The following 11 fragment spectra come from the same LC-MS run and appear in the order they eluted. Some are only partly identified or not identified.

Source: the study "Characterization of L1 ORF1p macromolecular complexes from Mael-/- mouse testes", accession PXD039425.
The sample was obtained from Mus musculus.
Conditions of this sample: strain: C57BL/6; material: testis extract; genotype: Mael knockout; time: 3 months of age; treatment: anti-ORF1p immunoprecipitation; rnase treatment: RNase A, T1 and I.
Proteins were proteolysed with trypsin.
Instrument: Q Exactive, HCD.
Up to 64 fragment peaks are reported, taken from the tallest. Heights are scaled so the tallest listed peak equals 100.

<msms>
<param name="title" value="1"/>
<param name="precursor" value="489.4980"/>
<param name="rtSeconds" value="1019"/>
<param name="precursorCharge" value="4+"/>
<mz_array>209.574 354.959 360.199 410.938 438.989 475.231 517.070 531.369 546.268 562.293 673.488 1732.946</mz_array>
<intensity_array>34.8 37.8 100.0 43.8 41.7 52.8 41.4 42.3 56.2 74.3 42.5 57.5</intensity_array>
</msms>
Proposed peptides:
- KPTRPAAASQDSQAADGAGR - 60%
Ions assigned: 360.20 y4, 475.23 y5, 546.27 y6, 562.29 b11(2+)

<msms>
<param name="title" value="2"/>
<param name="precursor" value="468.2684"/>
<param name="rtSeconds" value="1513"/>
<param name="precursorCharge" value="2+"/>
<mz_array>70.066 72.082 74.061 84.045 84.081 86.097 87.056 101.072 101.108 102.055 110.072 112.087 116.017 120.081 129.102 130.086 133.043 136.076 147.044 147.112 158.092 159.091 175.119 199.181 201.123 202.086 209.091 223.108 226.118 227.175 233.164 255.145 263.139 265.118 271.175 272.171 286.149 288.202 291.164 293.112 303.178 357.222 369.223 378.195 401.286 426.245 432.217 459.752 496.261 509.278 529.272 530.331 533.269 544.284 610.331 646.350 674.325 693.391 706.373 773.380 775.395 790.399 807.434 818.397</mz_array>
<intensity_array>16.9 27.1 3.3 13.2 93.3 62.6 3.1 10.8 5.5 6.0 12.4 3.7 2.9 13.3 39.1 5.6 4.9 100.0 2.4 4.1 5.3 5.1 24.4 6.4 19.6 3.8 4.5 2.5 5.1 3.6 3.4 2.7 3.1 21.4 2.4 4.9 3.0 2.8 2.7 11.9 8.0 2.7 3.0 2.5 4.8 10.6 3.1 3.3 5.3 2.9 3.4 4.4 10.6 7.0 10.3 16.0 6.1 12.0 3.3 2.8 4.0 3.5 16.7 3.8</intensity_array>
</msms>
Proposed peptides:
- KNYELIR - 99%
Elemental formula: C42H70N12O12
Ions assigned: 84.05 imm E-H2O, 84.08 imm K-NH3, 86.10 imm L/I, 87.06 imm N, 101.11 a1, 102.06 imm E, 112.09 imm R-NH3, 136.08 imm Y, 158.09 y1-NH3, 175.12 y1, 226.12 b2-NH3, 271.18 y2-NH3, 288.20 y2, 401.29 y3, 459.75 parent-NH3(2+), 530.33 y4, 693.39 y5, 807.43 y6

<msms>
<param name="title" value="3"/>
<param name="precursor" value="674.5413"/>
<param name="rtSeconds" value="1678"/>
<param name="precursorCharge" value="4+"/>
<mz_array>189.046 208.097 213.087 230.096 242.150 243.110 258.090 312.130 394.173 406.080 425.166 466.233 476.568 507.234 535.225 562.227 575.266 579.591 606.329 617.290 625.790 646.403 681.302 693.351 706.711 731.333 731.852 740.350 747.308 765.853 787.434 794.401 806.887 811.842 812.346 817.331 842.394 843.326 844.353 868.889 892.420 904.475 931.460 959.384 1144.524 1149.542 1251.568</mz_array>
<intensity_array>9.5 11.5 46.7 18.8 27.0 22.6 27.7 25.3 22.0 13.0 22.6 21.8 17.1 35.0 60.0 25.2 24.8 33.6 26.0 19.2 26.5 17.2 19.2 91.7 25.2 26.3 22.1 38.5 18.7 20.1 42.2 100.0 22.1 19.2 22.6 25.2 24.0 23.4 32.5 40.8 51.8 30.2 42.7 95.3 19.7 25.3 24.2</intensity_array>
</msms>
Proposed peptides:
- DGPQHPDPDPC(+57.02)TQTSMHTSGSLSSR - 99%
Elemental formula: C107H167N35O43S2
Ions assigned: 213.09 int. PD, 230.10 int. PC(+57.02)-CO, 258.09 int. PC(+57.02), 425.17 int. PDPD, 466.23 y9(2+), 507.23 a5, 535.23 b5, 575.27 y11(2+), 579.59 y16(3+), 606.33 y6, 617.29 y12-NH3(2+), 625.79 y12(2+), 681.30 y13-NH3(2+), 693.35 y7, 731.33 y14-H2O(2+), 740.35 y14(2+), 747.31 b7, 794.40 y8, 811.84 y15-NH3(2+), 812.35 y15-NH3(2+) iso1, 817.33 b15(2+), 844.35 b8, 868.89 y16(2+), 931.46 y9, 959.38 b9, 1149.54 y11

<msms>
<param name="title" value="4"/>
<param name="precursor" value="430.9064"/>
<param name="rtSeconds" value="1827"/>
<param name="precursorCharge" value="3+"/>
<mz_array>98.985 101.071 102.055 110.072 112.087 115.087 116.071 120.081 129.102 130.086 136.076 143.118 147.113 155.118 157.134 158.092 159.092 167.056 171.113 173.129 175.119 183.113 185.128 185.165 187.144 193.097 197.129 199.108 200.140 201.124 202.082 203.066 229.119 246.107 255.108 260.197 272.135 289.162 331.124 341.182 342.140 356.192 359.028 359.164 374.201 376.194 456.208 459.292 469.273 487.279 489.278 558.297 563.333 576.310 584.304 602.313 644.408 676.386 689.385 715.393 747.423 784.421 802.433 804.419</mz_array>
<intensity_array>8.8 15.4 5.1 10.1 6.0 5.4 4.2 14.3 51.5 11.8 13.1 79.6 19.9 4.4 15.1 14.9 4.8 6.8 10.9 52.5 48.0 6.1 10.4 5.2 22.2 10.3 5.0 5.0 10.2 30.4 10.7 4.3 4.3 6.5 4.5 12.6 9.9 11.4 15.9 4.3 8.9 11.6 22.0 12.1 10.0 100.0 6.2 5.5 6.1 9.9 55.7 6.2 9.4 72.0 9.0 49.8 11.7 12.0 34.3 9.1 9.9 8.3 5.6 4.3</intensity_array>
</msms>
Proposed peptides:
- KSGTIDLSISNR - 99%
Elemental formula: C53H95N17O20
Ions assigned: 112.09 imm R-NH3, 158.09 y1-NH3, 173.13 int. LS-CO, 175.12 y1, 183.11 int. LS-H2O, 199.11 b2-NH3, 201.12 int. LS, 202.08 int. SN, 229.12 int. ID, 246.11 int. SGT, 272.14 y2-NH3, 289.16 y2, 356.19 b4-H2O, 359.16 y3-NH3, 374.20 b4, 376.19 y3, 469.27 b5-H2O, 489.28 y4, 558.30 y5-H2O, 576.31 y5, 584.30 b6-H2O, 602.31 b6, 689.39 y6, 715.39 b7, 784.42 b8-H2O, 802.43 b8, 804.42 y7

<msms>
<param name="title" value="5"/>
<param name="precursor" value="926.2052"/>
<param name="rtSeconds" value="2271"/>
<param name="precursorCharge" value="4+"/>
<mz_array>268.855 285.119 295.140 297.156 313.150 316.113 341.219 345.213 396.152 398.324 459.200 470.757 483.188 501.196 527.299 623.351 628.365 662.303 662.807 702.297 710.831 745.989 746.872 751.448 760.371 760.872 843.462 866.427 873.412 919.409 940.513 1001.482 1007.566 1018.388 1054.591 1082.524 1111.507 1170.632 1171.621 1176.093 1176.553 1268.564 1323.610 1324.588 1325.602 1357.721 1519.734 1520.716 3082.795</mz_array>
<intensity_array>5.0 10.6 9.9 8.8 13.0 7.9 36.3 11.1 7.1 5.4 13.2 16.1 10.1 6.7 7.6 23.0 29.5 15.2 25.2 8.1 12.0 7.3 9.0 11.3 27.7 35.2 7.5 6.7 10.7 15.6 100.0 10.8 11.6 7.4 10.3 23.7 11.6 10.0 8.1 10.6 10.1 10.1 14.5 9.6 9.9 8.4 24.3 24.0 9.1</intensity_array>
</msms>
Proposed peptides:
- YSAHPLSSHQSQPVPESTSAEGEELLPSQPSVTPK - 90%
Elemental formula: C160H249N43O58
Ions assigned: 295.14 int. SQP-H2O, 313.15 int. SQP, 316.11 int. EGE, 345.21 y3, 459.20 b4, 470.76 y9(2+), 527.30 y10(2+), 628.37 y6, 662.30 b12(2+), 710.83 b13(2+), 760.37 b14(2+), 760.87 b14(2+) iso1, 843.46 y8, 873.41 b16(2+), 940.51 y9, 1268.56 b24(2+), 1323.61 b12, 1519.73 b14

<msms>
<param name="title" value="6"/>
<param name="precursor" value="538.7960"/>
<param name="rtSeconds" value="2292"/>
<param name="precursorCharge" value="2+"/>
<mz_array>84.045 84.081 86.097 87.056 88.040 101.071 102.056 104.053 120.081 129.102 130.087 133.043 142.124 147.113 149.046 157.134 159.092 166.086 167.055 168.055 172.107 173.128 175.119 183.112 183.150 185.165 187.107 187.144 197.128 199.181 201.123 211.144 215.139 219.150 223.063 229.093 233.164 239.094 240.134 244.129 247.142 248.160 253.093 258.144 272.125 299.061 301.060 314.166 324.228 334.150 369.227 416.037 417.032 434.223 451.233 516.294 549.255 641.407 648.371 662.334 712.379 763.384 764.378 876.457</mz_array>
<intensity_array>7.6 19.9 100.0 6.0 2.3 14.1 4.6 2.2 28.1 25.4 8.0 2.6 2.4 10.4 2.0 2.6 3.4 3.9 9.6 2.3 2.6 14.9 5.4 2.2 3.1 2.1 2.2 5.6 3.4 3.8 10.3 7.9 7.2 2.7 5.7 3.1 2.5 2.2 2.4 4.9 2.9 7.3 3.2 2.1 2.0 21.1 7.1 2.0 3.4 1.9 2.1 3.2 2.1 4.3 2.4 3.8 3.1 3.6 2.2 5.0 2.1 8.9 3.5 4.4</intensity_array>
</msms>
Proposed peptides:
- LSITIDGETK - 99%
Elemental formula: C46H81N11O18
Ions assigned: 84.05 imm E-H2O, 84.08 imm K-NH3, 86.10 imm L/I, 88.04 imm D, 102.06 imm E, 129.10 y1-H2O, 130.09 y1-NH3, 147.11 y1, 173.13 a2, 183.11 b2-H2O, 201.12 b2, 248.16 y2, 434.22 y4, 549.26 y5, 662.33 y6, 763.38 y7, 876.46 y8

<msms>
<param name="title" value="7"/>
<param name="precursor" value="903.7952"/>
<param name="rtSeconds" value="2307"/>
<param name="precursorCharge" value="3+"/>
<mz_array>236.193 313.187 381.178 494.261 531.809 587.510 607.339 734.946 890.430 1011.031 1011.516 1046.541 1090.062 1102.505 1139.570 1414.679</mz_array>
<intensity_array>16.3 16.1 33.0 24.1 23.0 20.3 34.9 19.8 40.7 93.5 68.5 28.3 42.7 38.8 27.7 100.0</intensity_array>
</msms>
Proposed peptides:
- VGSSTVSAPGPELLPSKPDGSQGGELSR - 90%
Elemental formula: C114H189N33O43
Ions assigned: 313.19 int. PSK, 381.18 int. PGPE, 494.26 int. PGPEL, 607.34 int. PGPELL, 890.43 y9, 1011.03 y20(2+), 1046.54 b22(2+), 1090.06 y22(2+), 1102.51 y11, 1139.57 y23(2+), 1414.68 y14

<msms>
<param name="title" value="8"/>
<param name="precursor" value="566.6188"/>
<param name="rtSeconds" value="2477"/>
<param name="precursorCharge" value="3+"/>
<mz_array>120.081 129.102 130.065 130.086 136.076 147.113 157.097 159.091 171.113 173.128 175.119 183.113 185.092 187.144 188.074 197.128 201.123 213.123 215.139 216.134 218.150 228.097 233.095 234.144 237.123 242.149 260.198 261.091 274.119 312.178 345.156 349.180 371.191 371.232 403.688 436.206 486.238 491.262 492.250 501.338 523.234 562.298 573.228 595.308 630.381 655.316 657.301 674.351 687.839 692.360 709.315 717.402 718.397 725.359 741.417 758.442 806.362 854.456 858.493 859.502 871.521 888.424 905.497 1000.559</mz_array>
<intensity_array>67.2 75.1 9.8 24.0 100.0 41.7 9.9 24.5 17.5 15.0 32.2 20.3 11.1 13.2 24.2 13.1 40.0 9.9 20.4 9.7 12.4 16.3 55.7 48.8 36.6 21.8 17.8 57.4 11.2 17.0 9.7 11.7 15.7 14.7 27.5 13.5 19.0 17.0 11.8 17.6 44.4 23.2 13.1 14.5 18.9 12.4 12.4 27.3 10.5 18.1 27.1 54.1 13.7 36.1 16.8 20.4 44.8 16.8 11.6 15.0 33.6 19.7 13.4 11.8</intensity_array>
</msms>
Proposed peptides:
- KFTDVTLSPWSSDSK - 99%
Elemental formula: C76H116N18O26
Ions assigned: 120.08 imm F, 129.10 y1-H2O, 130.09 y1-NH3, 147.11 y1, 159.09 imm W, 216.13 y2-H2O, 234.14 y2, 403.69 y7(2+), 436.21 y4, 492.25 b4, 523.23 y5, 573.23 int. PWSSD, 674.35 b6-H2O, 692.36 b6, 709.32 y6, 806.36 y7
Likely interfering peptide: MELQEIQLK [z=2] - 260.20 y2, 261.09 b2, 501.34 y4, 630.38 y5, 758.44 y6, 871.52 y7

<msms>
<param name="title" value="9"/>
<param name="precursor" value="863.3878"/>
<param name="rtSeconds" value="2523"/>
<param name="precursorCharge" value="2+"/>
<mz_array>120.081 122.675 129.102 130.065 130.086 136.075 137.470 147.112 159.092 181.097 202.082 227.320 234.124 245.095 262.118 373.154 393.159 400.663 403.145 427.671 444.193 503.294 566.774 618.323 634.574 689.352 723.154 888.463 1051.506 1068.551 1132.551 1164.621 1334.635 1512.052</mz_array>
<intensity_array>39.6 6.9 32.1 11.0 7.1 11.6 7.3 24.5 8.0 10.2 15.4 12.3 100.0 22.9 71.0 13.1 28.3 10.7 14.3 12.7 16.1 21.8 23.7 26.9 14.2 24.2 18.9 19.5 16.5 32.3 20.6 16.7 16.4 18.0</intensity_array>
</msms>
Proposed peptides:
- NFMNSPM(+15.99)AQADWVAK - 99%
Elemental formula: C75H112N20O23S2
Ions assigned: 120.08 imm F, 129.10 y1-H2O, 130.09 y1-NH3, 147.11 y1, 159.09 imm W, 202.08 int. NS, 234.12 a2, 245.10 b2-NH3, 262.12 b2, 393.16 b3, 444.19 int. PM(+15.99)AQ, 503.29 y4, 566.77 y10(2+), 618.32 y5, 689.35 y6, 888.46 y8, 1068.55 y10-CH4SO, 1132.55 y10

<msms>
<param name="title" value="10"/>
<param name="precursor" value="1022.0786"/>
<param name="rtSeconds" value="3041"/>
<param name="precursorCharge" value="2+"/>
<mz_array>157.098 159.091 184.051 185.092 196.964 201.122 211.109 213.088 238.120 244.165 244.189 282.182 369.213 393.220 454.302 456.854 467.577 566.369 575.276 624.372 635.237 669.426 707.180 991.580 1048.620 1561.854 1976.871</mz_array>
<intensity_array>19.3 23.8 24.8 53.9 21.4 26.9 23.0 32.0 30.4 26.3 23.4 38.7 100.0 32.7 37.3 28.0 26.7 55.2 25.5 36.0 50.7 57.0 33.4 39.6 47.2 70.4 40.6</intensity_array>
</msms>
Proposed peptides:
- SPALLPSTVEGPPGAPLLQAK - 90%
Elemental formula: C93H155N23O28
Ions assigned: 157.10 a2, 185.09 b2, 201.12 y2-NH3, 238.12 b3-H2O, 282.18 int. PAL, 369.21 b4, 669.43 y6, 991.58 y10, 1048.62 y11, 1561.85 y16

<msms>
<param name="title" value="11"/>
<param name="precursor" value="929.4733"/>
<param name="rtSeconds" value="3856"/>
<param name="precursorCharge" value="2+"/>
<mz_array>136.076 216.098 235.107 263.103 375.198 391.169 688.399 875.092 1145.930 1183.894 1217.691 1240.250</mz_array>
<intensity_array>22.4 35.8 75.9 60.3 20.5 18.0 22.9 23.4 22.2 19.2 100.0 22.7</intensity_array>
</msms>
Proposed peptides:
- DFSQYPGVLYSLLGGNK - 90%
Elemental formula: C86H128N20O26
Ions assigned: 136.08 imm Y, 216.10 int. SQ, 235.11 a2, 263.10 b2, 375.20 y4, 688.40 y7, 1217.69 y12